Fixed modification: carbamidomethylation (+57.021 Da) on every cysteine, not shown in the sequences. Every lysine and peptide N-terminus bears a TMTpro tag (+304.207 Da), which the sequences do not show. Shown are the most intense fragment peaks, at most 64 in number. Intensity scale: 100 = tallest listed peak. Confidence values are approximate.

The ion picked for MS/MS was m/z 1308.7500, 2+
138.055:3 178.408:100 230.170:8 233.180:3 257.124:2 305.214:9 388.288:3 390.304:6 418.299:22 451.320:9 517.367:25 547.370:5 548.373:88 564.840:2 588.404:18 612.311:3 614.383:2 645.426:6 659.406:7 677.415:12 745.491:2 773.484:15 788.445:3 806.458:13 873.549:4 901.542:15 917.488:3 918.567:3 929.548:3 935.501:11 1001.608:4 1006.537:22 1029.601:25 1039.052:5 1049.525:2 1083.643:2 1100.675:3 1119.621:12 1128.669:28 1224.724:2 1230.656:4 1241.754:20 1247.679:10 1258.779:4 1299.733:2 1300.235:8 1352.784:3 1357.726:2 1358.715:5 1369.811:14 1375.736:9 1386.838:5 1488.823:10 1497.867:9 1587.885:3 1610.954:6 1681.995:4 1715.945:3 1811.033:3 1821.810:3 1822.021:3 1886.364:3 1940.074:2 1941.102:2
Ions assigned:
y1 451.32
y2 548.37
y3 677.42
y4 806.46
y5 935.50
y6 1006.54
y7 1119.62
y8 1247.68
y9 1375.74
y10 1488.82
y11 1587.89
y12 1715.95
b1 418.30
b2 517.37
b3 588.40
b4 645.43
b5 773.48
b6 901.54
b7 1029.60
b8 1128.67
b9 1241.75
b10 1369.81
b11 1497.87
b12 1610.95
b13 1682.00
b14 1811.03
b15 1940.07
y3-H2O 659.41
y4-H2O 788.45
y5-H2O 917.49
y8-NH3 1230.66
y9-H2O 1357.73
y9-NH3 1358.72
b9-NH3 1224.72
b10-NH3 1352.78
a1 390.30
a5 745.49
a6 873.55
a7 1001.61
a8 1100.68
parent-H2O 2+ 1299.73
parent-NH3 2+ 1300.24
internal QQ 257.12
intact tag 305.21
Hits:
- LVAGQQQVLQQLAEEEPK (99%)
Formula: C103[13C]14H196N26[15N]4O36; Theoretical neutral mass: 2615.4780 Da; Precursor error: +2.9 ppm; Precursor neutral mass: 2615.485 Da

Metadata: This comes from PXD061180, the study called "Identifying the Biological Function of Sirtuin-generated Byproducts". Biological source: Homo sapiens. enzyme=trypsin. Spectra were recorded on Orbitrap Fusion Lumos using HCD fragmentation.